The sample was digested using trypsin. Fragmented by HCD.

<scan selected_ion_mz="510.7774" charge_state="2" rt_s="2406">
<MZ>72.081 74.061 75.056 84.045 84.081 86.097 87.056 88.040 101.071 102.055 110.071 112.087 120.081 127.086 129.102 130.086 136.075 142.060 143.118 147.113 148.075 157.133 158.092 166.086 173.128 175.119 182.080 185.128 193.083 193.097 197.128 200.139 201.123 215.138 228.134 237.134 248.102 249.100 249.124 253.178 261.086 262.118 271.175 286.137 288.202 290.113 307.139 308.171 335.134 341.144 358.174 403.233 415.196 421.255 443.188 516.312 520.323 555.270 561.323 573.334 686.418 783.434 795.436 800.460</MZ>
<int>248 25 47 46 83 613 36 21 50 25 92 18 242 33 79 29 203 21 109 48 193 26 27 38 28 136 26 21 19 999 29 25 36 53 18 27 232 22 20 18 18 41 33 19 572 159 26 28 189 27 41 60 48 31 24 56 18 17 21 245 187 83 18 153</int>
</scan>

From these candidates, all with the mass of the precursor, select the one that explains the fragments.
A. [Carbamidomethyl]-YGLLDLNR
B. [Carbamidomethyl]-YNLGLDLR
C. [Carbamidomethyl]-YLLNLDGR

Answer B: [Carbamidomethyl]-YNLGLDLR.

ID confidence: 90%
Assigned peaks: 86.10 [Imm-L/I], 87.06 [Imm-N], 88.04 [Imm-D], 112.09 [Imm-R-17], 136.08 [Imm-Y], 158.09 [y1-17], 175.12 [y1], 193.10 [a1], 200.14 [internal-NL-28], 228.13 [internal-NL], 271.18 [y2-17], 286.14 [internal-GLD], 288.20 [y2], 307.14 [a2], 335.13 [b2], 403.23 [y3], 516.31 [y4], 573.33 [y5], 686.42 [y6], 783.43 [y7-17], 800.46 [y7]